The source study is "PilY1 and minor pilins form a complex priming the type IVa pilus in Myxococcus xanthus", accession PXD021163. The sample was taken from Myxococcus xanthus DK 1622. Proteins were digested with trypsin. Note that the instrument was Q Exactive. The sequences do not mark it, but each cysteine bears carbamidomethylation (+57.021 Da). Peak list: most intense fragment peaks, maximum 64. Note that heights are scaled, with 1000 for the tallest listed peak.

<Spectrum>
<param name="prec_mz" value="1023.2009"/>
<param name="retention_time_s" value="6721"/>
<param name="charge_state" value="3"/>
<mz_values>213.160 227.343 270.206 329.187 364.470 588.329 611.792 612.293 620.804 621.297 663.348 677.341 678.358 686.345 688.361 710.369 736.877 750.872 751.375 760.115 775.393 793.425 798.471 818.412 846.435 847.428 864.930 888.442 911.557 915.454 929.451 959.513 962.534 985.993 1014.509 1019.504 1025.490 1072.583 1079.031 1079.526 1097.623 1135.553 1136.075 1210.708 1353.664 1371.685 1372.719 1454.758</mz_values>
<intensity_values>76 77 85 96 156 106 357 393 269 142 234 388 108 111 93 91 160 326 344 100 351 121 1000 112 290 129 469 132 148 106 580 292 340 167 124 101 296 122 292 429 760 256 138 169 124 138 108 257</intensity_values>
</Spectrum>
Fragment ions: y5 588.329; y7 798.471; y8 911.557; y10 1097.623; y11 1210.708; y13 1454.758; b8 888.442; b9 1025.490; b12²⁺ 620.804; b13 1353.664; b13²⁺ 677.341; b14²⁺ 750.872; b16²⁺ 864.930; b17²⁺ 929.451; b18²⁺ 985.993; b19²⁺ 1014.509; b20²⁺ 1079.031; b21²⁺ 1135.553; y3-NH3 329.187; b12-H2O²⁺ 611.792; b12-NH3²⁺ 612.293; b14²⁺ iso1 751.375; b20²⁺ iso1 1079.526
Rank 1: RPGVFEMAHGGTLFLDELGEIPIELQAK [probable]
Mods: none
Formula: C139H219N35O41S
Error: -1.3 ppm
Explained intensity: 66%
Cleavages seen: 13 of 27
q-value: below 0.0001
From protein: Sigma-54 dependent DNA-binding reponse regulator Nla6 (nla6, Q1D552)
Species: Myxococcus xanthus
Precursor neutral mass: 3066.581 Da
Order not fixed by the main ion series: R1-A8, G10-T12, P22-I23, E24-K28